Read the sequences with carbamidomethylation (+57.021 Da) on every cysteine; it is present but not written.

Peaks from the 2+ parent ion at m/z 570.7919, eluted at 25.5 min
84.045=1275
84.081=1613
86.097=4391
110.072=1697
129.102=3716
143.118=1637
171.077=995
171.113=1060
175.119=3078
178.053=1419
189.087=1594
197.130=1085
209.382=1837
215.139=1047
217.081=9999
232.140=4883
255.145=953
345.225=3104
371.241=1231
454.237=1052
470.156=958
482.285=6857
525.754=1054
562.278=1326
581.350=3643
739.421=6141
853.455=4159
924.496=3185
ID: TDANGTVHLGR
P(correct): 99%
Other contenders: -
Mods: none
Calculated monoisotopic mass: 1139.5683 Da
Bond coverage: 8 of 10
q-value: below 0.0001
Protein's organism: Amycolatopsis mediterranei
Order not shown by the fragments: T1-D2, G5-T6
Fragment ions:
84.045=1275 "none"
84.081=1613 "none"
86.097=4391 "immonium L/I"
110.072=1697 "immonium H"
129.102=3716 "none"
143.118=1637 "int. LG-CO"
171.077=995 "none"
171.113=1060 "int. LG"
175.119=3078 "y1"
178.053=1419 "none"
189.087=1594 "a2"
197.130=1085 "none"
209.382=1837 "none"
215.139=1047 "none"
217.081=9999 "b2"
232.140=4883 "y2"
255.145=953 "none"
345.225=3104 "y3"
371.241=1231 "none"
454.237=1052 "y9-NH3++"
470.156=958 "none"
482.285=6857 "y4"
525.754=1054 "none"
562.278=1326 "precursor-NH3++"
581.350=3643 "y5"
739.421=6141 "y7"
853.455=4159 "y8"
924.496=3185 "y9"

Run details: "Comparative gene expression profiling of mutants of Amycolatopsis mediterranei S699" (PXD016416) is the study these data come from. The sample is from Amycolatopsis mediterranei S699. Recorded for this sample: material: cells. Protease used: trypsin. The mass spectrometer used for acquisition was Q Exactive.